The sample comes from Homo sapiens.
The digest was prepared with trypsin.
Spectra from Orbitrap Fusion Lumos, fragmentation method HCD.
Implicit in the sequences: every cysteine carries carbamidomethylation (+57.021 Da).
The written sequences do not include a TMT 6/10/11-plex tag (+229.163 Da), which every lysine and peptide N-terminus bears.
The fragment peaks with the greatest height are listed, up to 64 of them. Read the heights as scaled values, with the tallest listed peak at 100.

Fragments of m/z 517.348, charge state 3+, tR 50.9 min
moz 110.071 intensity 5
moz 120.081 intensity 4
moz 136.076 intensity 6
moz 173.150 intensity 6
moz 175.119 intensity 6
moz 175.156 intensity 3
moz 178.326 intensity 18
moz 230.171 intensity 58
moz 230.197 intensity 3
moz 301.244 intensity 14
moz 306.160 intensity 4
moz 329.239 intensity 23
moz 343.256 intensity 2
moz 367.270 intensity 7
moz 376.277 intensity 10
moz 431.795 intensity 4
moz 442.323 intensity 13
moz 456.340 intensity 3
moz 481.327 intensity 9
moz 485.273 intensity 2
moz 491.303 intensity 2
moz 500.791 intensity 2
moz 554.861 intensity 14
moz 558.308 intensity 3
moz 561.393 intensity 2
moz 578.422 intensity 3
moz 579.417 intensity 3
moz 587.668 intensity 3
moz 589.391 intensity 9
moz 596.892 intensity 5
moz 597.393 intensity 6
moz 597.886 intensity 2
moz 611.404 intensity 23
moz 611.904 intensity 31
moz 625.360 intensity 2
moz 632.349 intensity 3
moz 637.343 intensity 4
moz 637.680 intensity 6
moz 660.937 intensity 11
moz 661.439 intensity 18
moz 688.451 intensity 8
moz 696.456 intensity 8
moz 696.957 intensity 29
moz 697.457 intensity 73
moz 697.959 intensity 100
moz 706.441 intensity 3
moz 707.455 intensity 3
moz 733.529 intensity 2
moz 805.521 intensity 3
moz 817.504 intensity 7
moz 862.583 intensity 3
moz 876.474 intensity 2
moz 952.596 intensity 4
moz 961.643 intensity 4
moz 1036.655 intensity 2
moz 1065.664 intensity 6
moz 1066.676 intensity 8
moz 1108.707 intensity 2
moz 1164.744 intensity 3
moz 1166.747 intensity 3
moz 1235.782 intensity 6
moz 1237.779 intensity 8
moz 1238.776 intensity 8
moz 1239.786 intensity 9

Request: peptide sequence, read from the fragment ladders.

The 3+ precursor ion, m/z 517.348, has neutral mass 1549.022 Da.

From a start of water plus a proton (19.018), the y ions read from the C-terminal end:
y1 376.277: +357.259 = K(+229.16)
y2 733.529: +357.252 = K(+229.16)
y3 862.583: +129.054 = E
y4 961.643: +99.060 = V
y5 1108.707: +147.064 = F
Subtract the last y ion from the whole peptide (MH+): 441.32 = possibly L/I + V, after taking off the terminal +229.16 (order not shown)

The b series goes from the N-terminus, and its starting value is a proton (1.007):
b1 329.239: +328.232 = V with the terminal +229.16
b2 442.323: +113.084 = L/I
b3 589.391: +147.068 = F
b5 817.504: +228.113 = possibly D + L/I, or E + V, or M + P (order not shown)
Step from the last b ion to MH+ less water: 714.51 = possibly K(+229.16) + K(+229.16)

Result: VLFVEKK, 1549.021 Da (calculated). These steps cannot tell L from I.

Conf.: near certain
Ion assignments:
* 120.081 = immonium F
* 230.171 = whole tag
* 301.244 = a1
* 329.239 = b1
* 367.270 = y2^2
* 376.277 = y1
* 431.795 = y3^2
* 442.323 = b2
* 481.327 = y4^2
* 554.861 = y5^2
* 561.393 = a3
* 589.391 = b3
* 611.404 = y6^2
* 611.904 = y6^2 iso1
* 733.529 = y2
* 817.504 = b5
* 862.583 = y3
* 961.643 = y4
* 1108.707 = y5